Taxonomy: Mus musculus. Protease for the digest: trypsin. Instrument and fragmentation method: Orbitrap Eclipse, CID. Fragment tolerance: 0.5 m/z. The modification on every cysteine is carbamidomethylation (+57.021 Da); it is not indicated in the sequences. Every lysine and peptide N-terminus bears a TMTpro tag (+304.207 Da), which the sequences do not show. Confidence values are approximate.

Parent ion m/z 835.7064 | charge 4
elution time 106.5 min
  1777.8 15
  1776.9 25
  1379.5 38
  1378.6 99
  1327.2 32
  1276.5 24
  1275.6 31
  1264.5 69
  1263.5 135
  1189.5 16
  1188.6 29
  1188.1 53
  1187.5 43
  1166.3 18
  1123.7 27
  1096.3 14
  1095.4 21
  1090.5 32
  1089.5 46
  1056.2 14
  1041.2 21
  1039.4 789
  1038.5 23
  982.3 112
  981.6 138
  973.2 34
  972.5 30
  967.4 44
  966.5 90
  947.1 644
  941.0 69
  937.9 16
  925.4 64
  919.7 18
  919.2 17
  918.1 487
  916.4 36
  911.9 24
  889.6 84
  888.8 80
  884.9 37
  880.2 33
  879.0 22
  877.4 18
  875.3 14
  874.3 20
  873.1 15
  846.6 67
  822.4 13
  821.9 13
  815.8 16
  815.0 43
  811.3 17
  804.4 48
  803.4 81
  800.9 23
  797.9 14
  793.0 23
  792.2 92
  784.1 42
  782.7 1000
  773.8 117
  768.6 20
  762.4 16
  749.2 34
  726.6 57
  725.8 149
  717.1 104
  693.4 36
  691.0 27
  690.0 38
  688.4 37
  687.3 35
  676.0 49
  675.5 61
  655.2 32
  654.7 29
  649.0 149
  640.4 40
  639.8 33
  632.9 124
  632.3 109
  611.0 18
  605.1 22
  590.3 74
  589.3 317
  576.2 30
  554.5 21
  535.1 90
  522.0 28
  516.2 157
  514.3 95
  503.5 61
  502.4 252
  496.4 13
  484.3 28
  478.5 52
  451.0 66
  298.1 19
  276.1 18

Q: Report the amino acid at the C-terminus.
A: Arginine (R).

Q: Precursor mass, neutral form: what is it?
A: Neutral mass: 3338.796 Da; formula: (m/z − 1.00728) × 4.

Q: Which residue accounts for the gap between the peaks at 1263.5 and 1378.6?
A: Gap: 115.1 | Match: aspartate (D) | Residue mass: 115.0

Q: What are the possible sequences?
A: YKPAPLATLPSTLDPAEYDVSPETR
P(correct): 99%

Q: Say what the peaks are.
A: [(276.1, "y2"), (451.0, "b2++"), (502.4, "y4"), (503.5, "y4 iso1"), (535.1, "b4++"), (589.3, "y5"), (590.3, "y5 iso1"), (632.3, "y11++"), (675.5, "b7++"), (688.4, "y6"), (690.0, "y12++"), (717.1, "b8-H2O++"), (782.7, "b9++"), (803.4, "y7"), (804.4, "y7 iso1"), (888.8, "y16++"), (966.5, "y8"), (967.4, "y8 iso1"), (981.6, "b13++"), (1039.4, "b14++"), (1095.4, "y9"), (1096.3, "y9 iso1"), (1263.5, "y11"), (1264.5, "y11 iso1"), (1378.6, "y12"), (1379.5, "y12 iso1"), (1776.9, "y16"), (1777.8, "y16 iso1")]

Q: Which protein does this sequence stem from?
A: NADH dehydrogenase [ubiquinone] 1 beta subcomplex subunit 4 (Ndufb4, Q9CQC7), residues 6 to 30.

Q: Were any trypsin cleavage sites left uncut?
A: Missed sites: 0.